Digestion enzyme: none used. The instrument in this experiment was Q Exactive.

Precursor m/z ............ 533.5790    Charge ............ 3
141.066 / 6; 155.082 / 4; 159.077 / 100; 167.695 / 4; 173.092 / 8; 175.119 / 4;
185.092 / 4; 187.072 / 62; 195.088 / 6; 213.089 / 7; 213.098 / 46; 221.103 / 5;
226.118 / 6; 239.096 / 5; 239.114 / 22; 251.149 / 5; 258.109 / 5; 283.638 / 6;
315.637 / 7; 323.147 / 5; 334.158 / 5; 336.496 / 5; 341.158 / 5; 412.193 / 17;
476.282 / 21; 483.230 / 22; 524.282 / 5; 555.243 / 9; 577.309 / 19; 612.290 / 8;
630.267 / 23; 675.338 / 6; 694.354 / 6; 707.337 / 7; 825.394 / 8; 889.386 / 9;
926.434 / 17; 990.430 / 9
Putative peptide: DAATLHTSTAM(+15.99)AAQHG
Estimated probability: 0.99
Other candidates: none close
Modifications: oxidation on M11 | Elemental formula: C64H103N21O25S | Monoisotopic mass: 1597.7155 Da | Error: -0.2 ppm | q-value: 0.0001 | Measured neutral mass: 1597.715 Da | Residues the ladder does not order: D1-A2, T4-H6, S8-A10, H15-G16
Peak labels:
159.077,a_2
187.072,b_2
213.098,y_2
630.267,y_6
483.230,y_5
239.114,HT internal
926.434,y_10-CH4SO
412.193,y_4
990.430,y_10
555.243,y_11-H2O++
889.386,y_9
173.092,AT internal
315.637,y_6++
283.638,y_6-CH4SO++
195.088,y_2-H2O
258.109,b_3
323.147,y_3-H2O
221.103,HT-H2O internal
341.158,y_3
251.149,LH internal
155.082,AT-H2O internal